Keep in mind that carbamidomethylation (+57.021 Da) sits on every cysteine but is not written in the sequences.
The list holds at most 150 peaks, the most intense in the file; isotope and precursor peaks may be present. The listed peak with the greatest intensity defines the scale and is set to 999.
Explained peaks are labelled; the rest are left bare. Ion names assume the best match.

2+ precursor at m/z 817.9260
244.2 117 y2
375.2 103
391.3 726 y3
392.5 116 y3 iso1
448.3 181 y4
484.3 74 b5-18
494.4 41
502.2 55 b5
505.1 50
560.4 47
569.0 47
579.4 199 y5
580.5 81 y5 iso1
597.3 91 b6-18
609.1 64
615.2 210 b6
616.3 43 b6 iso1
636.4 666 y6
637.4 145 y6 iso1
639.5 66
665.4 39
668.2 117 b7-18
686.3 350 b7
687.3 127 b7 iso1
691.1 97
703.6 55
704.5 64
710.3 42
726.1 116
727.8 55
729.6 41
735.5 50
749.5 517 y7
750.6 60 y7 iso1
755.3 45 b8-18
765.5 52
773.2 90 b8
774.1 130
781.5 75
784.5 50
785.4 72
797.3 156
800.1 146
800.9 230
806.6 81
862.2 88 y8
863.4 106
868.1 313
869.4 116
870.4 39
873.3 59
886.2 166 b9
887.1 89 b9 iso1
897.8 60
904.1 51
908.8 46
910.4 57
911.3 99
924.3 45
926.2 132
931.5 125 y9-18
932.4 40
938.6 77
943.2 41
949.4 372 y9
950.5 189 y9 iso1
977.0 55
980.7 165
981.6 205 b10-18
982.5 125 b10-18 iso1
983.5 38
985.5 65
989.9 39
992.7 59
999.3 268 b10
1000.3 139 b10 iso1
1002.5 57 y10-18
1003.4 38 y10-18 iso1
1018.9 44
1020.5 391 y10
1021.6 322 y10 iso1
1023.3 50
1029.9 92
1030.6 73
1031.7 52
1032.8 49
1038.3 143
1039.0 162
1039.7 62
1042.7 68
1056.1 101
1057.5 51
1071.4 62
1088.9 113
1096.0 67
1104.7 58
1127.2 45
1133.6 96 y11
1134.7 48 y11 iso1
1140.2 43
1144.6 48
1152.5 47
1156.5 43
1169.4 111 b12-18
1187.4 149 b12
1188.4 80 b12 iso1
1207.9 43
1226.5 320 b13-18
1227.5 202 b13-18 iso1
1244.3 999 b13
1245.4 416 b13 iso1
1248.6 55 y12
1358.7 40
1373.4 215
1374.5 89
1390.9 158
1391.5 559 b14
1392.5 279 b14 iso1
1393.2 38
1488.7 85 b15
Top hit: ASDLDIASILGMGFPK
P(correct): 0.99
Monoisotopic mass: 1633.8385 Da | Explained intensity: 64% | Bonds covered: 12 of 15 | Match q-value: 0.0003 | Order not fixed by the main ion series: A1-L4

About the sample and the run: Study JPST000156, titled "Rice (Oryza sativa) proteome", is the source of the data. Species sampled: Oryza sativa. The sample: material: undifferentiated cultured cells; extract: tryptic digest. The peptides result from digestion with trypsin. Instrument used: LTQ Orbitrap. Expect fragment mass errors of up to 0.5 m/z.